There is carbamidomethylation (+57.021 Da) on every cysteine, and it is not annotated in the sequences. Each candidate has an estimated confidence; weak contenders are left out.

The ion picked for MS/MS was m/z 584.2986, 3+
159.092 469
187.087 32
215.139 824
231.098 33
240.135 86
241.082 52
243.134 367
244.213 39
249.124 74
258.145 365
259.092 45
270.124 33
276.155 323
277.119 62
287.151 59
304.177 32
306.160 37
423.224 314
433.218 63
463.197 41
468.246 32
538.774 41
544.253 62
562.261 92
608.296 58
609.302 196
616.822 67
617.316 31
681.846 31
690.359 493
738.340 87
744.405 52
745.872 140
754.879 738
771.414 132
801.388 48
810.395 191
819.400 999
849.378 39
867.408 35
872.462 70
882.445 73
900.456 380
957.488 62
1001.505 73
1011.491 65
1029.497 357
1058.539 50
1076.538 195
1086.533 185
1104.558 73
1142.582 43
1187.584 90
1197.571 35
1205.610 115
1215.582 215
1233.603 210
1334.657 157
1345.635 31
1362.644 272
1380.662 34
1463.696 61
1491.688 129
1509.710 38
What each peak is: 276.155 y2; 423.224 y3; 609.302 y4; 738.340 y5; 1076.538 y8; 538.774 y8^2; 616.822 y9^2; 690.359 y10^2; 754.879 y11^2; 819.400 y12^2; 243.134 b2; 1142.582 b9; 258.145 y2-H2O; 849.378 y6-NH3; 1058.539 y8-H2O; 681.846 y10-NH3^2; 745.872 y11-H2O^2; 810.395 y12-H2O^2; 215.139 a2; 231.098 internal EE-CO; 241.082 internal EE-H2O; 249.124 internal EF-CO; 259.092 internal EE; 277.119 internal EF; 304.177 internal FR; 433.218 internal EFR; 463.197 internal EWF; 468.246 internal PLQE; 562.261 internal EEFR; 801.388 internal PLQEWF; 159.092 W immonium
Leading candidate: IEEFRPLQEWFEK
Probability correct: 0.95
Molecular formula: C83H119N19O23 | Monoisotopic mass: 1749.8726 Da | Precursor mass error: +0.8 ppm | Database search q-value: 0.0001 | Protein's organism: Entamoeba histolytica

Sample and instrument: The sample derives from Entamoeba histolytica HM-1:IMSS. The sample: strain: HM-1:IMSS; material: trophozoites; genotype: empty vector (pEhEx-HA mock); treatment: DSP crosslinking; medium: BIS medium; extract: anti-HA co-immunoprecipitation eluate. Digestion was done with trypsin. MS used: Orbitrap Fusion Lumos.